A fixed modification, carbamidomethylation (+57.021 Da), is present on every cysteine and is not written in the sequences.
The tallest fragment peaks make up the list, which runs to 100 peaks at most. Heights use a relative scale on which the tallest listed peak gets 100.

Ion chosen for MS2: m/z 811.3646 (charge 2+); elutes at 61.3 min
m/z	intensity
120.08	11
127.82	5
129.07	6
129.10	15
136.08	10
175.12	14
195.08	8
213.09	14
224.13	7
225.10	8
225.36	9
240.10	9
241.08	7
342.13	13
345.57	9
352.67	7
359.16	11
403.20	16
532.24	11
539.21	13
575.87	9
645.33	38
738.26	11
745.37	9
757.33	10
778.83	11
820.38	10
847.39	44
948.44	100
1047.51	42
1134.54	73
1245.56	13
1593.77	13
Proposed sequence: ETEQSVTSDLEGGNR
Certainty: 99%
Formula: C63H104N20O30
Precursor error: -5.0 ppm
Intensity explained: 68%
Bonds covered: 8 of 14
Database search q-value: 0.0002
Protein: XPR1 (MEDL_6277, A0A8S3Q716)
Order not fixed by the main ion series: E1-Q4, S8-D9, G12-N14
Assignments: 175.12 [y1], 213.09 [b2-H2O], 342.13 [b3-H2O], 359.16 [int. TEQ], 403.20 [y4], 532.24 [y5], 645.33 [y6], 757.33 [b7-H2O], 847.39 [y8], 948.44 [y9], 1047.51 [y10], 1134.54 [y11], 1245.56 [y12-NH3]

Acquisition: Sample: Mytilus edulis. Recorded for this sample: material: digestive gland mitochondria; extract: phosphoprotein enrichment; treatment: normoxic control. The proteins were cleaved with trypsin. Which instrument? Q Exactive.